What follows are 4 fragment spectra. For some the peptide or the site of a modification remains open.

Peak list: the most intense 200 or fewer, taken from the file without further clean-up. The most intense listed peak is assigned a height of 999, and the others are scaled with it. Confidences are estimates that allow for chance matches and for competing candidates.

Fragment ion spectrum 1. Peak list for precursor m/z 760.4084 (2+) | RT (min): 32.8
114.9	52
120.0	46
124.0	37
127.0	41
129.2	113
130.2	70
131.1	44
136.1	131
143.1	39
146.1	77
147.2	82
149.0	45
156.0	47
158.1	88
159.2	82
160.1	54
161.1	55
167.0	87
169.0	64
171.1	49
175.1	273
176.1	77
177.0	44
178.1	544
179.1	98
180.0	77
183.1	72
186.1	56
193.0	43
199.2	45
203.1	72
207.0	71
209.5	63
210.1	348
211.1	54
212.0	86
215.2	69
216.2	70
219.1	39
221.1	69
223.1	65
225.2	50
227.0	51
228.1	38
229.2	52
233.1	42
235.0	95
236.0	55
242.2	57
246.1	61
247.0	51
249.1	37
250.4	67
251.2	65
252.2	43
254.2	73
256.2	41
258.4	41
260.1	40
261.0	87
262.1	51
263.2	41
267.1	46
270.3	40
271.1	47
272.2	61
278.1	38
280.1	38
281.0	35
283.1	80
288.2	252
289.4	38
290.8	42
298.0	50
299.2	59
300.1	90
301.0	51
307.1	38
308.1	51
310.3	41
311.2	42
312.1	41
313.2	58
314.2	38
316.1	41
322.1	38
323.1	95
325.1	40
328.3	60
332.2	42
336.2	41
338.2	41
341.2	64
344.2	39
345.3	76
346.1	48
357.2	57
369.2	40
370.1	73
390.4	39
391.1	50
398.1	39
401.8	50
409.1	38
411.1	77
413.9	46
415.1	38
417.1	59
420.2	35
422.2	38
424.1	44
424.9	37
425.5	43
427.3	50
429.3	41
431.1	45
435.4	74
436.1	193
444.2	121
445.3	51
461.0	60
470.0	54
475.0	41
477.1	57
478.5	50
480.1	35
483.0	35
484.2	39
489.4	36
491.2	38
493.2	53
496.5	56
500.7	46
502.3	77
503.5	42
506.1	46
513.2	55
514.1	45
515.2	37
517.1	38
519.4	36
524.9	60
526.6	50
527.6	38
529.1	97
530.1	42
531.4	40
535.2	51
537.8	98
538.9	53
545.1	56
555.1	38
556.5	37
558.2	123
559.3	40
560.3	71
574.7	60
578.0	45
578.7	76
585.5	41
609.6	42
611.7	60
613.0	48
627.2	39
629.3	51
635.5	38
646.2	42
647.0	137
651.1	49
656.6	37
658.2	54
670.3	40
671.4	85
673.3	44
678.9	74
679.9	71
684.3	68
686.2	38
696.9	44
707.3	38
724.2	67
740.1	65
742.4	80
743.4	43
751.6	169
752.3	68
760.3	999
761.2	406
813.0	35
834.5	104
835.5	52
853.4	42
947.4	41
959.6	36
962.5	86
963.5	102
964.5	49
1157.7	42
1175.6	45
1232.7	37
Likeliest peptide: YSLH(+57.02)QYNIVGLR [70%] / (+57.02)-YSLHQYNIVGLR [5%]
Same sequence; the site is what is uncertain.
Precursor neutral mass: 1518.802 Da
Assignments for the leading candidate: 175.1: y1+ | 223.1: a2+ | 233.1: b2-H2O+ | 288.2: y2+ | 345.3: y3+ | 444.2: y4+ | 558.2: b4+ | 559.3: b4+ isotope | 671.4: y6+ | 686.2: b5+ | 751.6: p-H2O++ | 834.5: y7+ | 835.5: y7+ isotope | 962.5: y8+ | 963.5: b7+ | 964.5: b7+ isotope | 1157.7: b9-H2O+ | 1175.6: b9+ | 1232.7: b10+

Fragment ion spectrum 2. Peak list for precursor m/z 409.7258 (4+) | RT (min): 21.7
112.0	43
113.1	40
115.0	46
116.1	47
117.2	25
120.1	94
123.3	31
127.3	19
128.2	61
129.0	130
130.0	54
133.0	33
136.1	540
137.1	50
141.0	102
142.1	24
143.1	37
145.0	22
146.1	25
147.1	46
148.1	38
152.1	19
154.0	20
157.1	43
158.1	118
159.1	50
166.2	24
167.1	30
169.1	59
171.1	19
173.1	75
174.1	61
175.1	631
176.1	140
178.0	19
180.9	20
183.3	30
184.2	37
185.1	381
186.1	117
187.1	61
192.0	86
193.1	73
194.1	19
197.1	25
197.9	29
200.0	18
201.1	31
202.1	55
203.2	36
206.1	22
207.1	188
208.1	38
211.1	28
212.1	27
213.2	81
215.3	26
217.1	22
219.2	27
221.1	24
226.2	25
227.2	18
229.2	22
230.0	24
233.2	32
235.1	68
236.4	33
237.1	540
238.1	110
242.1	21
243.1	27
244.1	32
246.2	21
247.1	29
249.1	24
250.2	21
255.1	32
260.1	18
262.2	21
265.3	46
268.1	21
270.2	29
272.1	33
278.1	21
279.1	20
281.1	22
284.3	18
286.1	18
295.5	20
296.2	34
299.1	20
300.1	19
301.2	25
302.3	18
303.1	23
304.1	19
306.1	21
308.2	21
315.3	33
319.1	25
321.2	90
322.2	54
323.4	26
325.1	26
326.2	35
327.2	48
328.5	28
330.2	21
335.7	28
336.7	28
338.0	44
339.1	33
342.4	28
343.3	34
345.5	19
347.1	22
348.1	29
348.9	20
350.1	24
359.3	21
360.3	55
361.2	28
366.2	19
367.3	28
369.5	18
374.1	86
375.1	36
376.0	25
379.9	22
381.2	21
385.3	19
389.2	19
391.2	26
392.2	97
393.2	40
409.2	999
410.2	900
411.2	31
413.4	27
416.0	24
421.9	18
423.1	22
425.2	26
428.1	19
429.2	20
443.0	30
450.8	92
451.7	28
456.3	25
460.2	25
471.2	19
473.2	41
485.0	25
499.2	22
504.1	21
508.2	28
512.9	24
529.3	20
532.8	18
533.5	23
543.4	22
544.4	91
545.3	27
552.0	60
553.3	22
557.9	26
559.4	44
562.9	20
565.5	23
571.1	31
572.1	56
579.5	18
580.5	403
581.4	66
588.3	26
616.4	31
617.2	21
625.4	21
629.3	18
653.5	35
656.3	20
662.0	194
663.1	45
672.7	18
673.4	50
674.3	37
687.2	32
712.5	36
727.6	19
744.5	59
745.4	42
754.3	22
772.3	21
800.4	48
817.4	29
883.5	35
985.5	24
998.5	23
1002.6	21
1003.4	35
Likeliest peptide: LVTYGSDRAEALK(+57.02)R [75%]
Precursor neutral mass: 1634.874 Da
Assignments: 136.1: imm Y | 175.1: y1+ | 185.1: a2+ | 213.2: b2+ | 237.1: y3++ | 360.3: y2+ | 450.8: y7++ | 544.4: y4+ | 545.3: y4+ isotope | 552.0: y9++ | 580.5: y10++ | 662.0: y11++ | 673.4: y5+ | 744.5: y6+

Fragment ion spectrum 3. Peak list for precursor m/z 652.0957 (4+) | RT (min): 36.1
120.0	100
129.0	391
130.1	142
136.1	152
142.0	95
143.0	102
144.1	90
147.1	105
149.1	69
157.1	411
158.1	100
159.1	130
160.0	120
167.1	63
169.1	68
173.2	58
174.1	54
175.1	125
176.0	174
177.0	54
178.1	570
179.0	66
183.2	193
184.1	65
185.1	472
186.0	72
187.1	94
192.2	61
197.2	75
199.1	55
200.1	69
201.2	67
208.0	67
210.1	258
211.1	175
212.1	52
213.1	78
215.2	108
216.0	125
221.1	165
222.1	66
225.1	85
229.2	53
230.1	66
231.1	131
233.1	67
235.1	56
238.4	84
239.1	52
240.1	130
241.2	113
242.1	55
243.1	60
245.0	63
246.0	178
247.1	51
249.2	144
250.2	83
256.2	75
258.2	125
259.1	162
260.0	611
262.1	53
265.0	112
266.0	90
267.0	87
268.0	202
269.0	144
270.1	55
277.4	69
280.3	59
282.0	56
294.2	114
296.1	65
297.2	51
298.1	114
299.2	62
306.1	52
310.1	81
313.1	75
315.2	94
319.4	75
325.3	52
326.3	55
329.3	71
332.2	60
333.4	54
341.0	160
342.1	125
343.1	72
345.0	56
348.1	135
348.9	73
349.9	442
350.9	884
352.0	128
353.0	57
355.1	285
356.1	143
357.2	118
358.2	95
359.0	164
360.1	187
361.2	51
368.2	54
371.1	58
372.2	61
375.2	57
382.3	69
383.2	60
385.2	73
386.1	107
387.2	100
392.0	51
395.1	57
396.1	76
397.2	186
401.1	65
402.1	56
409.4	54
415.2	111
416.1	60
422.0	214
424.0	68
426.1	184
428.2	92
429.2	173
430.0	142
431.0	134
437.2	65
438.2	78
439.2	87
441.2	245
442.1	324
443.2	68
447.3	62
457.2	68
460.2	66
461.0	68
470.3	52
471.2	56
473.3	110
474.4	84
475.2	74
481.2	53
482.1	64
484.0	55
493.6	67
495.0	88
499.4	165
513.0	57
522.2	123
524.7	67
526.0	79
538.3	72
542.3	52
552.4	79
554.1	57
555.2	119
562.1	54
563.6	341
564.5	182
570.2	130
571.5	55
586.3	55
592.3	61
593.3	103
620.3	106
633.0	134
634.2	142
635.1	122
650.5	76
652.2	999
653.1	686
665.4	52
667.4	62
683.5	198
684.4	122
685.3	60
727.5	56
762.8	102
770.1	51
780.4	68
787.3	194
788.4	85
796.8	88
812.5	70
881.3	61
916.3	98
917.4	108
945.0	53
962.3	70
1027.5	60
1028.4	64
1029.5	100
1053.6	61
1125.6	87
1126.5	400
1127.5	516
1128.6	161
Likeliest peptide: IAAGEKIPLSQEEIPLQ(+0.98)GHAFEAR [95%]
Precursor neutral mass: 2604.354 Da
Assignments: 120.0: imm F | 157.1: a2+ or y1-H2O+ | 175.1: y1+ | 185.1: b2+ | 246.0: y2+ | 256.2: b3+ | 313.1: b4+ | 375.2: y3+ | 442.1: b5+ | 443.2: b5+ isotope | 522.2: y4+ | 563.6: y10++ | 570.2: b6+ | 593.3: y5+ | 780.4: b8+ | 787.3: y7+ | 788.4: y7+ isotope | 916.3: y8+ | 1029.5: y9+ | 1126.5: y10+

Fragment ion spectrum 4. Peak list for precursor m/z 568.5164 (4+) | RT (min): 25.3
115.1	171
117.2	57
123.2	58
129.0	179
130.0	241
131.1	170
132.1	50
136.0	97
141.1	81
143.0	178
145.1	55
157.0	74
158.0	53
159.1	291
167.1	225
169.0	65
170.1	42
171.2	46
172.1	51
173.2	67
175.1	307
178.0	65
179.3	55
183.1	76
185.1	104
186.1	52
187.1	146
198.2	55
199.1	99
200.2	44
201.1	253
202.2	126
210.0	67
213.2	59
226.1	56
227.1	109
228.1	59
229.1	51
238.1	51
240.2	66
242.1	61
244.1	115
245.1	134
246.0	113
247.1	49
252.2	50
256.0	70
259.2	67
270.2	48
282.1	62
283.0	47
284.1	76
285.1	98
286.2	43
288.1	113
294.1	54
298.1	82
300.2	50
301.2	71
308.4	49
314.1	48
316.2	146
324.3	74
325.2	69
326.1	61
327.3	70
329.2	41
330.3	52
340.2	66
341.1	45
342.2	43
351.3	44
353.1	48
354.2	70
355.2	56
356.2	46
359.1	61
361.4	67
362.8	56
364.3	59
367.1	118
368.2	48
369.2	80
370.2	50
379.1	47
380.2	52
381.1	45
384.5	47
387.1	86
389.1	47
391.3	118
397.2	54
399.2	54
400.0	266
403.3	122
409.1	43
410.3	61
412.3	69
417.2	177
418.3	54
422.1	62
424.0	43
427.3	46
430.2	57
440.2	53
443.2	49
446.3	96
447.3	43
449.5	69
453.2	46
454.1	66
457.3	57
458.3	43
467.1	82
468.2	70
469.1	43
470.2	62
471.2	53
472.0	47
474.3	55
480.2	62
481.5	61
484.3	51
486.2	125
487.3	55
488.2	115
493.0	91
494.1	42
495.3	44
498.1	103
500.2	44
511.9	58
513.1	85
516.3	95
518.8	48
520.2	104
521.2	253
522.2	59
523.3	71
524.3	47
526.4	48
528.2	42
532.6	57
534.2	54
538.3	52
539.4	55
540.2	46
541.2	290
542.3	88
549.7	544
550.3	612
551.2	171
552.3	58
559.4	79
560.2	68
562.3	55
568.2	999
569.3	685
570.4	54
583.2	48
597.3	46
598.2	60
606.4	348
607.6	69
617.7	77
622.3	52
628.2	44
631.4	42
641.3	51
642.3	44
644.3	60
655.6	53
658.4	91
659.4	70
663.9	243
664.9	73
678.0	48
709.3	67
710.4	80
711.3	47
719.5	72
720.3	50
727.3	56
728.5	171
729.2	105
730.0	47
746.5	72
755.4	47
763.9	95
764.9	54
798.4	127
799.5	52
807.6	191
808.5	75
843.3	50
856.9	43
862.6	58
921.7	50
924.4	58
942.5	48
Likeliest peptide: AATGEEVSAEDLGGADLH(+57.02)C(+57.02)RR [70%]
Precursor neutral mass: 2270.036 Da
Assignments: 143.0: b2+ | 175.1: y1+ | 244.1: b3+ | 301.2: b4+ | 400.0: y5++ | 430.2: b5+ | 521.2: y8++ | 541.2: b6-H2O+ | 542.3: b6-H2O+ isotope | 549.7: y9++ | 606.4: y10++ | 658.4: b7+ | 663.9: y11++ | 728.5: y12++ or b16-H2O++ | 798.4: y5+ | 799.5: y5+ isotope | 807.6: y14++ | 856.9: y15++

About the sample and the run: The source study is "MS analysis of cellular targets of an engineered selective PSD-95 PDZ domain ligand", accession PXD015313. The sample comes from Rattus norvegicus. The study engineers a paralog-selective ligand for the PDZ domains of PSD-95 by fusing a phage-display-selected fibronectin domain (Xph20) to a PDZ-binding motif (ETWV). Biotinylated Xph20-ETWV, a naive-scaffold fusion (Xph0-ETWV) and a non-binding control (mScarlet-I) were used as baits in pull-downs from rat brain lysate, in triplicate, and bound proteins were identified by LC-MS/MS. Recorded for this sample: strain: Sprague-Dawley; material: brain lysate pull-down; extract: streptavidin pull-down, in-gel tryptic digest. Proteins were cut into peptides with trypsin. Which instrument and fragmentation? Orbitrap Fusion Lumos and HCD. MS2 resolution: low (0.5 m/z tolerance).